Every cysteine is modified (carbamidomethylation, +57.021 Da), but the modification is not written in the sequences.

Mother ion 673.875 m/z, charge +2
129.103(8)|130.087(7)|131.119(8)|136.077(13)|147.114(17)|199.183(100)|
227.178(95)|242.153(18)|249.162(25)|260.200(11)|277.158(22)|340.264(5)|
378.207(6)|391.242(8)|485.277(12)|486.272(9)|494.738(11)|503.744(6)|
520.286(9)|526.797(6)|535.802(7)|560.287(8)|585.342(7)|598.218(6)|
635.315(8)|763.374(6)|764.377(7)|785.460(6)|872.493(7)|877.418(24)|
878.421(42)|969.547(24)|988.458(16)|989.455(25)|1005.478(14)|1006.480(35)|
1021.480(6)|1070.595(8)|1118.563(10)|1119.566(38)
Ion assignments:
249.162 a2
969.547 y10
277.158 b2
147.114 y1
136.077 imm Y
485.277 y10++
486.272 y5
129.103 y1-H2O
1070.595 y11
535.802 y11++
872.493 y9
130.087 y1-NH3
585.342 y6
526.797 y11-H2O++
378.207 b3
785.460 y8
Interpretation: YLTPSSLVAGNPK
How sure: very strong
Not ruled out: none in contention
Modified residues: none
Elemental formula: C61H99N15O19
Backbone bonds with an ion: 7 of 12
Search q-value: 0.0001
Neutral mass: 1345.735 Da
Residues whose order the peaks leave open: Y1-L2, S6-L7, A9-P12

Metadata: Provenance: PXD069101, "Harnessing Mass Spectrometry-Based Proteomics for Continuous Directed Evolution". Sample: Saccharomyces cerevisiae. Yeast OrthoRep populations carrying the Arabidopsis methionine synthases AtMS1 or AtMS2 were continuously evolved under rising selenomethionine in methionine-free medium. Label-free untargeted proteomics compared evolved with unevolved (starter) populations of each enzyme to assess target enzyme abundance and host methionine metabolic adaptation. Sample conditions: method: nano C18 LC, Orbitrap Fusion DDA, label-free. Proteins were proteolysed with trypsin. Dissociation method: HCD.